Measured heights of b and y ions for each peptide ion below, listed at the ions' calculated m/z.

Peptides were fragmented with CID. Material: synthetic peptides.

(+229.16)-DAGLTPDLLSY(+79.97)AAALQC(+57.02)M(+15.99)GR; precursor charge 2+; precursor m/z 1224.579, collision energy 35
345.197(7) [b1]|379.176(1) [y3]|416.234(11) [b2]|473.256(37) [b3]|539.206(15) [y4]|
586.340(47) [b4]|662.265(6) [y11++]|667.265(22) [y5]|687.387(57) [b5]|718.807(5) [y12++]|
775.349(10) [y13++]|780.349(21) [y6]|784.440(22) [b6]|832.862(10) [y14++]|851.386(22) [y7]|
881.389(17) [y15++]|899.467(100) [b7]|922.423(22) [y8]|931.912(20) [y16++]|988.454(33) [y17++]|
993.460(26) [y9]|1012.551(41) [b8]|1016.965(21) [y18++]|1052.484(23) [y19++]|1125.635(54) [b9]|
1212.667(9) [b10]|1236.490(14) [y10]|1323.522(35) [y11]|1436.606(26) [y12]|1455.697(10) [b11]|
1526.734(20) [b12]|1549.690(51) [y13]|1597.771(21) [b13]|1664.717(14) [y14]|1668.808(22) [b14]|
1761.770(35) [y15]|1781.892(26) [b15]|1862.818(20) [y16]|1909.951(10) [b16]|1975.902(7) [y17]

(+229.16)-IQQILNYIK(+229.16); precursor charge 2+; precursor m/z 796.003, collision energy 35
343.254(38) [b1]|376.276(79) [y1]|471.313(37) [b2]|489.360(47) [y2]|599.371(76) [b3]|
652.423(43) [y3]|712.456(93) [b4]|766.466(75) [y4]|825.540(55) [b5]|879.550(100) [y5]|
939.582(47) [b6]|992.634(43) [y6]|1102.646(61) [b7]|1120.693(36) [y7]|1215.730(66) [b8]|
1248.751(74) [y8]

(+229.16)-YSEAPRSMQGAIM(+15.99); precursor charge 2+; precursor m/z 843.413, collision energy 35
279.137(2) [y2]|393.234(10) [b1]|467.253(2) [b6++]|480.266(5) [b2]|510.769(1) [b7++]|
576.289(2) [b8++]|609.308(33) [b3]|640.319(9) [b9++]|666.295(1) [y6]|668.829(8) [b10++]|
680.345(24) [b4]|704.348(78) [b11++]|753.327(2) [y7]|760.890(100) [b12++]|777.398(3) [b5]|
909.428(1) [y8]|933.499(4) [b6]|1006.481(11) [y9]|1020.531(1) [b7]|1077.518(19) [y10]|
1151.572(3) [b8]|1206.561(3) [y11]|1279.630(4) [b9]|1293.593(9) [y12]|1407.689(7) [b11]|
1520.773(4) [b12]

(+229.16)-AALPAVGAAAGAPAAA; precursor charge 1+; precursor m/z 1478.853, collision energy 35
457.241(1) [y6]|485.328(13) [b3]|582.381(1) [b4]|653.418(10) [b5]|752.487(20) [b6]|
809.508(10) [b7]|880.545(19) [b8]|951.582(26) [b9]|994.532(8) [y13]|1022.620(27) [b10]|
1079.641(38) [b11]|1150.678(100) [b12]|1318.768(10) [b14]|1389.805(19) [b15]

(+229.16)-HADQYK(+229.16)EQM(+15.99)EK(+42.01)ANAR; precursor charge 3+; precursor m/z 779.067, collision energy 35
246.156(1) [y2]|301.174(1) [y5++]|360.199(2) [y3]|367.229(11) [b1]|431.236(5) [y4]|
438.266(6) [b2]|439.213(2) [y7++]|503.243(2) [y8++]|553.293(100) [b3]|601.342(36) [y5]|
665.861(50) [b7++]|681.352(8) [b4]|730.384(57) [y6]|746.393(29) [y10++]|803.408(6) [b9++]|
827.925(5) [y11++]|844.415(6) [b5]|867.930(21) [b10++]|877.420(6) [y7]|891.954(84) [y12++]|
949.467(14) [y13++]|952.982(53) [b11++]|984.986(35) [y14++]|988.501(11) [b12++]|1005.478(7) [y8]|
1045.522(14) [b13++]|1081.041(22) [b14++]|1134.521(2) [y9]|1201.673(3) [b6]|1330.716(1) [b7]

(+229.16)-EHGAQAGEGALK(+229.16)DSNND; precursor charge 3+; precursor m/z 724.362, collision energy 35
248.088(6) [y2]|248.639(2) [b2++]|277.150(1) [b3++]|312.669(3) [b4++]|359.213(2) [b1]|
362.131(3) [y3]|376.698(20) [b5++]|412.217(17) [b6++]|440.727(17) [b7++]|449.163(5) [y4]|
496.272(7) [b2]|505.249(36) [b8++]|517.769(5) [y7++]|533.759(33) [b9++]|553.293(8) [b3]|
564.190(11) [y5]|569.278(63) [b10++]|581.799(2) [y9++]|624.330(9) [b4]|625.820(55) [b11++]|
646.320(11) [y10++]|674.831(22) [y11++]|710.349(13) [y12++]|752.389(7) [b5]|774.379(19) [y13++]|
804.449(100) [b12++]|823.426(8) [b6]|838.408(1) [y15++]|861.962(15) [b13++]|880.447(5) [b7]|
905.478(21) [b14++]|906.937(16) [y16++]|921.448(25) [y6]|1009.490(14) [b8]|1019.521(2) [b16++]|
1034.532(13) [y7]|1066.511(2) [b9]|1105.569(4) [y8]|1137.549(2) [b10]|1162.590(4) [y9]|
1291.633(2) [y10]|1348.654(2) [y11]

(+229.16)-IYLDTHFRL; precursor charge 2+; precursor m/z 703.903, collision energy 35
343.254(12) [b1]|435.271(2) [y3]|486.771(5) [b6++]|506.318(8) [b2]|560.305(13) [b7++]|
572.330(4) [y4]|619.402(6) [b3]|638.356(27) [b8++]|673.378(95) [y5]|734.429(100) [b4]|
788.405(6) [y6]|835.476(6) [b5]|901.489(6) [y7]|972.535(4) [b6]|1064.552(21) [y8]|
1119.604(2) [b7]

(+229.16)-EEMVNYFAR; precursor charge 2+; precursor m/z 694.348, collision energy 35
246.156(4) [y2]|278.648(1) [y4++]|359.213(56) [b1]|393.224(9) [y3]|488.255(79) [b2]|
556.288(13) [y4]|619.296(55) [b3]|670.331(25) [y5]|718.364(46) [b4]|769.399(31) [y6]|
832.407(100) [b5]|900.440(73) [y7]|995.471(74) [b6]|1029.482(57) [y8]|1142.539(43) [b7]|
1213.576(46) [b8]

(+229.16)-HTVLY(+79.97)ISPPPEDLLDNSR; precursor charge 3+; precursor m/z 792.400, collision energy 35
359.198(1) [y6++]|376.194(9) [y3]|416.712(1) [y7++]|462.233(16) [b5++]|491.221(3) [y4]|
518.775(5) [b6++]|529.759(3) [y9++]|562.291(10) [b7++]|567.345(3) [b3]|578.286(5) [y10++]|
604.305(3) [y5]|610.818(3) [b8++]|626.812(100) [y11++]|659.344(2) [b9++]|670.328(10) [y12++]|
680.429(7) [b4]|707.870(2) [b10++]|717.389(4) [y6]|726.870(3) [y13++]|772.392(8) [b11++]|
829.905(2) [b12++]|832.416(2) [y7]|886.447(2) [b13++]|904.927(1) [y15++]|923.459(3) [b5]|
942.989(2) [b14++]|961.458(1) [y8]|1000.503(4) [b15++]|1036.543(4) [b6]|1057.524(1) [b16++]|
1058.511(4) [y9]|1101.040(3) [b17++]|1123.575(21) [b7]|1155.564(7) [y10]|1252.617(13) [y11]|
1339.649(2) [y12]

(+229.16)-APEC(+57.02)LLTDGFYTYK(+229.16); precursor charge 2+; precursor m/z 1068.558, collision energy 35
301.207(3) [b1]|376.276(11) [y1]|398.260(1) [b2]|527.303(9) [b3]|539.339(14) [y2]|
640.387(16) [y3]|687.333(7) [b4]|800.417(13) [b5]|803.450(17) [y4]|805.410(2) [y11++]|
913.501(18) [b6]|918.458(13) [y13++]|950.518(6) [y5]|1007.540(100) [y6]|1014.549(31) [b7]|
1122.567(15) [y7]|1129.576(77) [b8]|1186.598(3) [b9]|1223.615(28) [y8]|1333.666(10) [b10]|
1336.699(15) [y9]|1449.783(6) [y10]|1496.729(9) [b11]|1597.777(5) [b12]|1609.813(9) [y11]|
1738.856(2) [y12]|1760.840(5) [b13]|1835.909(30) [y13]

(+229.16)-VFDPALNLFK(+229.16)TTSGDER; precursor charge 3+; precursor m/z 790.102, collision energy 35
304.162(20) [y2]|329.239(4) [b1]|476.307(3) [b2]|561.801(1) [y8++]|563.242(1) [y5]|
591.334(54) [b3]|635.335(1) [y9++]|664.290(2) [y6]|691.878(2) [y10++]|748.899(2) [y11++]|
759.424(4) [b5]|765.337(3) [y7]|802.484(4) [b10++]|805.441(1) [y12++]|853.008(3) [b11++]|
872.508(2) [b6]|889.486(92) [y14++]|903.532(2) [b12++]|947.048(3) [b13++]|975.559(1) [b14++]|
986.551(2) [b7]|1020.534(9) [y16++]|1033.072(100) [b15++]|1097.593(8) [b16++]|1099.635(2) [b8]|
1122.595(1) [y8]|1269.664(2) [y9]|1603.961(1) [b10]

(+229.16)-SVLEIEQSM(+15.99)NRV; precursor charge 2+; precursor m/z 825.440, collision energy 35
317.202(23) [b1]|388.230(20) [y3]|416.271(39) [b2]|529.355(39) [b3]|535.266(5) [y4]|
622.298(12) [y5]|658.397(100) [b4]|750.356(62) [y6]|766.901(39) [b11++]|771.481(68) [b5]|
879.399(26) [y7]|900.524(95) [b6]|992.483(44) [y8]|1028.583(36) [b7]|1115.615(17) [b8]|
1121.526(24) [y9]|1234.610(32) [y10]|1262.650(3) [b9]|1333.678(12) [y11]|1376.693(2) [b10]